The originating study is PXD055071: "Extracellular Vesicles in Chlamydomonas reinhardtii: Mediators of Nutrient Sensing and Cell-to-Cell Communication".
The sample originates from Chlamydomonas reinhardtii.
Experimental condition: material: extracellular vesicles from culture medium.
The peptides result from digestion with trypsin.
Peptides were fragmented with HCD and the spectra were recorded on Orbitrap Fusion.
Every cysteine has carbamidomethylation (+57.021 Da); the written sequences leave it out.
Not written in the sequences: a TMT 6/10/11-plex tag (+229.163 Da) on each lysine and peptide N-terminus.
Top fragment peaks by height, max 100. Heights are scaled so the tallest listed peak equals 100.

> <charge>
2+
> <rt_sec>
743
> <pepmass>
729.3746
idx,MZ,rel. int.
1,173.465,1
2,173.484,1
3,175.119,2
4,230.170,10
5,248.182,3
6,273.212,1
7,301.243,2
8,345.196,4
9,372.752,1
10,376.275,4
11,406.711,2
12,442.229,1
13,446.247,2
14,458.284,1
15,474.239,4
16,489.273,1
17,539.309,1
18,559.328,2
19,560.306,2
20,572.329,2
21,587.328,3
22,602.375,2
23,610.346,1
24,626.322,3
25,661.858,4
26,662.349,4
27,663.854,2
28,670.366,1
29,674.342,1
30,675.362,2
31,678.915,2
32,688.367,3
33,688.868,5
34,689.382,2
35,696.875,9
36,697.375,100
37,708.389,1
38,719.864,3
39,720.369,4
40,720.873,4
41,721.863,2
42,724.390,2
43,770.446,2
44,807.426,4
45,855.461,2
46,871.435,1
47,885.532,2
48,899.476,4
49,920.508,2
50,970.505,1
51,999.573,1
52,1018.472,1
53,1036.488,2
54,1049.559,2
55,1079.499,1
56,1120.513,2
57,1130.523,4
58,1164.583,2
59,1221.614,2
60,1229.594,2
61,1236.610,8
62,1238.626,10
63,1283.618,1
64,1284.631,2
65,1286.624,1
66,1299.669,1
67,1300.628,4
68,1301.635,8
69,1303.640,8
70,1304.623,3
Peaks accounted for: 376.275 = y(1) +K | 539.309 = y(2) +M(diox) | 610.346 = y(3) +A | 724.390 = y(4) +N | 871.435 = y(5) +M(ox) | 345.196 = b(1) +D | 474.239 = b(2) +E | 587.328 = b(3) +L | 807.426 = y(5)-CH4SO | 920.508 = y(6)-CH4SO | 1049.559 = y(7)-CH4SO | 670.366 = b(4)-CH4SO | 1018.472 = b(7)-CH4SO | 446.247 = a(2) | 559.328 = a(3) | 697.375 = precursor-CH4SO^2 | 720.369 = precursor-H2O^2 | 720.873 = precursor-NH3^2 | 230.170 = tag ion
Interpretation: DELM(ox)NAM(diox)K
Confidence: tentative, 40%